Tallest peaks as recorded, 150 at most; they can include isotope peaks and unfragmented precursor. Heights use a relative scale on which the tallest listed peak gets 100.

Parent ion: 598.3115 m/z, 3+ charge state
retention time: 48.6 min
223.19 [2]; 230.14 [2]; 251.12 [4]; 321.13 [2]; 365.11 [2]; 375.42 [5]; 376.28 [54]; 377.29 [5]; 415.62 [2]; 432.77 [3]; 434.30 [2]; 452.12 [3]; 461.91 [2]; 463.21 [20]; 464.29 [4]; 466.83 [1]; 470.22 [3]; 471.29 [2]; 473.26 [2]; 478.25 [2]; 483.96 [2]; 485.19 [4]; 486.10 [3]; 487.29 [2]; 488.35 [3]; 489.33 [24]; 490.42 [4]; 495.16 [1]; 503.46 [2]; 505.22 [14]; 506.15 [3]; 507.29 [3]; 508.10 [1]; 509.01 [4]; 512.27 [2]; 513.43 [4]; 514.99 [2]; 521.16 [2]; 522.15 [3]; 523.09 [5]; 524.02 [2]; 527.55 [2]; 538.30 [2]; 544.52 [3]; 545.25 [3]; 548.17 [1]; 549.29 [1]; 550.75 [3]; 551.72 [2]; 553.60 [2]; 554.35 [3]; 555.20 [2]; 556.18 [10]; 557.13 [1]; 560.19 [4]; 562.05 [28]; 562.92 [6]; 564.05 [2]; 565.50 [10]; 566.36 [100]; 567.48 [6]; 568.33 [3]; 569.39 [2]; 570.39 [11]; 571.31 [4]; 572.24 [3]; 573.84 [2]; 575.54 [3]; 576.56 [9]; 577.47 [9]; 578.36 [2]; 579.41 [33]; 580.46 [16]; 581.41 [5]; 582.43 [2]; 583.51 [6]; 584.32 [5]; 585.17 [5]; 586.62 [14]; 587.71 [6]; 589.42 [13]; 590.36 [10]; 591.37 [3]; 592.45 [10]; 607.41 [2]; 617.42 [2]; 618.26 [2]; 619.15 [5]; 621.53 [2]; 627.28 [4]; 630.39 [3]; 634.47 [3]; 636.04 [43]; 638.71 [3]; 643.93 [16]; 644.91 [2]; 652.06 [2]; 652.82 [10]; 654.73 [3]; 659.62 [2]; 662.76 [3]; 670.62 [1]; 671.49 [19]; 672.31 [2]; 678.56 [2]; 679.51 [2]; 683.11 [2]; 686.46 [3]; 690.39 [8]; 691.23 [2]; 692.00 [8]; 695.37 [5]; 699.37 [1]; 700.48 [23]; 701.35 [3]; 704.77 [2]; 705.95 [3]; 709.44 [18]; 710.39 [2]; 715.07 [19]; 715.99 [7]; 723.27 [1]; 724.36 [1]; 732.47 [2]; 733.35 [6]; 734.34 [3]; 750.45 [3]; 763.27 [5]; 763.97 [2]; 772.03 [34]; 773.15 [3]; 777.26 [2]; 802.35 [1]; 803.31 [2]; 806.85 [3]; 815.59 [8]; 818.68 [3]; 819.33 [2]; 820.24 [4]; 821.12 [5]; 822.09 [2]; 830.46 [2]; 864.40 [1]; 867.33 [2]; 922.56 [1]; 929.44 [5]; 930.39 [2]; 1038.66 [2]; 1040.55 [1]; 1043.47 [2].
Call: YSNSALGHVNC(cam)TIK(tmt), probability 0.99
Mods: carbamidomethylation on C11 and a TMT 6/10/11-plex tag on K14 | Elemental formula: C74[13C]4H126N21[15N]O24S | Monoisotopic mass: 1791.9141 Da | Precursor mass error: -0.8 ppm | Cleavages seen: 11 of 13 | Order taken from the database: G7-H8, C11-T12
What each peak is:
376.28: y1+
489.33: y2+
750.45: y4+
579.41: y8++
636.04: y9++
671.49: y10++
715.07: y11++
772.03: y12++
815.59: y13++
251.12: b2+
452.12: b4+
523.09: b5+
830.46: b8+
929.44: b9+
1043.47: b10+
652.82: b12++
709.44: b13++
570.39: y8-H2O++
505.22: b5-H2O+
643.93: b12-H2O++
700.48: b13-H2O++
592.45: p-H2O+++
377.29: y1+ iso1
490.42: y2+ iso1
524.02: b5+ iso1
930.39: b9+ iso1

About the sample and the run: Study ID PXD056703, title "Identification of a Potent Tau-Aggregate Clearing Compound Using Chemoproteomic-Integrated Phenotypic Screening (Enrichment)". The sample derives from Homo sapiens. Sample details: strain: SH-SY5Y; material: cell lysate; extract: streptavidin enrichment of probe-labelled proteins. Enzymatic digestion was performed using trypsin. The measurements used Orbitrap Fusion Lumos as the mass spectrometer and CID for fragmentation. Low-resolution MS/MS; allow 0.5 m/z on fragment masses.